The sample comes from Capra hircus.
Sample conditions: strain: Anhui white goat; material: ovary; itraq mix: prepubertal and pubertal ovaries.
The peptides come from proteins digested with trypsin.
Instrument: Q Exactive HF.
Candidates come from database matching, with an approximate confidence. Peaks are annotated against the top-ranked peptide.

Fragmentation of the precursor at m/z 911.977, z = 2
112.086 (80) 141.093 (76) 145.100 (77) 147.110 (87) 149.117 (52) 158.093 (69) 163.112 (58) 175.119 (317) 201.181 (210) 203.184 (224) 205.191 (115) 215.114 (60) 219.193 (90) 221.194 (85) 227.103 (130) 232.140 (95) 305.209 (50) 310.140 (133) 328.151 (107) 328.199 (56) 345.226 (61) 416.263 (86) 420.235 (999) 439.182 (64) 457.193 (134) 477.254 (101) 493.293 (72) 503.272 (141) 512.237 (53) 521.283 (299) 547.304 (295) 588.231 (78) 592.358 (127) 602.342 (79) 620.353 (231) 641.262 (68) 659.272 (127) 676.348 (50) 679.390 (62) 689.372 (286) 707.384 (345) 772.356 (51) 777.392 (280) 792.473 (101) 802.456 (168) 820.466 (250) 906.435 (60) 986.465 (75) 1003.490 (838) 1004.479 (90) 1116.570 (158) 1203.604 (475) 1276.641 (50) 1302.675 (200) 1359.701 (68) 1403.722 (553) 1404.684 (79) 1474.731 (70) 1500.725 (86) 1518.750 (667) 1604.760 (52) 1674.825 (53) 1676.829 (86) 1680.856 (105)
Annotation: 175.119 y1, 232.140 y2, 345.226 y3, 416.263 y4, 547.304 y5, 676.348 y6, 777.392 y7, 906.435 y8, 1003.490 y9, 1116.570 y10, 1203.604 y11, 1302.675 y12, 1403.722 y13, 420.235 b1, 521.283 b2, 620.353 b3, 707.384 b4, 820.466 b5, 1276.641 b9, 158.093 y1-17, 215.114 y2-17, 328.199 y3-17, 986.465 y9-17, 503.272 b2-18, 602.342 b3-18, 689.372 b4-18, 802.456 b5-18, 493.293 a2, 592.358 a3, 679.390 a4, 792.473 a5, 227.103 internal PE, 310.140 internal PET-18, 328.151 internal PET, 457.193 internal PETE, 588.231 internal PETEM, 659.272 internal PETEMA, 112.086 imm. R-17
Sequences that fit:
1. (itraq8)-DTVSLPETEMALGR	99%
Molecular formula: C70[13C]7H131N20[15N]O27S
Monoisotopic mass: 1821.9449 Da
Intensity explained: 73%
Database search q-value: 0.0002
Stretches of unproven order: none